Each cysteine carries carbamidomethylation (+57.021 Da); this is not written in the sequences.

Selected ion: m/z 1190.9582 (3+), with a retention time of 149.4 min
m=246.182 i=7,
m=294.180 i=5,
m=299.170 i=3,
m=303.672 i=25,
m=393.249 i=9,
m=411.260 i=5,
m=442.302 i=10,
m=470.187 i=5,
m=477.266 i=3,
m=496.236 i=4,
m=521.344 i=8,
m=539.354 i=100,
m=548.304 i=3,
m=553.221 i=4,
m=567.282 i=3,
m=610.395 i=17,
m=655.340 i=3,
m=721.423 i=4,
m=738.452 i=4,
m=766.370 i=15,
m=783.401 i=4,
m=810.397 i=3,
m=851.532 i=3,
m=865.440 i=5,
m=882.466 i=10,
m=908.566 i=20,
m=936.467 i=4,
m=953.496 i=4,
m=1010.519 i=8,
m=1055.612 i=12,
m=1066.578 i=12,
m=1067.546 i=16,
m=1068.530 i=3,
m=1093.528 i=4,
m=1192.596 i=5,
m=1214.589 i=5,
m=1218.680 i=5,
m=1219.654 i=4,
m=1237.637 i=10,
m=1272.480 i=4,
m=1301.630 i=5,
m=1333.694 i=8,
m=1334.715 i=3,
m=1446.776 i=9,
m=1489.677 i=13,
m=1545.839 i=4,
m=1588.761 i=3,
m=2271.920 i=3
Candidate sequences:
1) QLGVDAQAVALGNPNEETAFVLDYFGIQAPPVVK [99%]
Modified residues: none
Error: +3.4 ppm
Intensity explained: 71%
From protein: Probable manganese-dependent inorganic pyrophosphatase (ppaC, O68579)
Position in protein: 29-62
Observed mass: 3569.853 Da
Assigned peaks:
539.354  y5+
908.566  y9+
610.395  y6+
766.370  b8-NH3+
1066.578  b11+
1055.612  y10+
882.466  b9+
442.302  y4+
1237.637  b13+
393.249  internal PPVV
1446.776  y13+
1333.694  y12+
246.182  y2+
1218.680  y11+
470.187  internal PNEE
294.180  internal PPV
865.440  b9-NH3+
1219.654  b13-H2O+
953.496  b10+
1545.839  y14+
496.236  b5-NH3+
738.452  y7+
783.401  b8+
721.423  y7-NH3+
936.467  b10-NH3+
1334.715  b14+
851.532  y8+
299.170  b3+
567.282  b6-NH3+

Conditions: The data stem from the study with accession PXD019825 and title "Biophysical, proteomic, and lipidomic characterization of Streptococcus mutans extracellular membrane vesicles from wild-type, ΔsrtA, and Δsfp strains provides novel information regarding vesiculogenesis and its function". This sample is of Streptococcus mutans serotype C origin. Experimental condition: material: cytoplasmic membrane; medium: Terleckyj defined medium; genotype: wild type. Proteins were cut into peptides with trypsin. The instrument in this experiment was Q Exactive HF.